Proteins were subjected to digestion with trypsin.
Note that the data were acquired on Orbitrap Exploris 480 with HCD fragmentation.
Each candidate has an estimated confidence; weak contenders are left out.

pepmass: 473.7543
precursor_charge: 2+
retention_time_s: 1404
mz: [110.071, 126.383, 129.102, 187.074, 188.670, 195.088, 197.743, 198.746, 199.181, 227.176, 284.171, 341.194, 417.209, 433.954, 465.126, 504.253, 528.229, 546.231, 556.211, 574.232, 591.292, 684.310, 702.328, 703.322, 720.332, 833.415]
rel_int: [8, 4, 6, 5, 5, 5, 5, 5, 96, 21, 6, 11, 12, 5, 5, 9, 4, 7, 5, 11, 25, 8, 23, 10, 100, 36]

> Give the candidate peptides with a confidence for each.
IIESYGHK
Reliability: confident, 99%

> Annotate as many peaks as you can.
284.171 (y_2 +HK), 341.194 (y_3 +G), 504.253 (y_4 +Y), 591.292 (y_5 +S), 720.332 (y_6 +E), 833.415 (y_7 +I), 417.209 (y_7^2), 227.176 (b_2 +II), 129.102 (y_1-H2O), 702.328 (y_6-H2O), 199.181 (a_2), 195.088 (int. GH), 110.071 (immonium H)

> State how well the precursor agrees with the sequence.
The m/z calculates to 473.7533, so the error is +2.2 ppm.

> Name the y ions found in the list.
y2, y3, y4, y5, y6 and y7.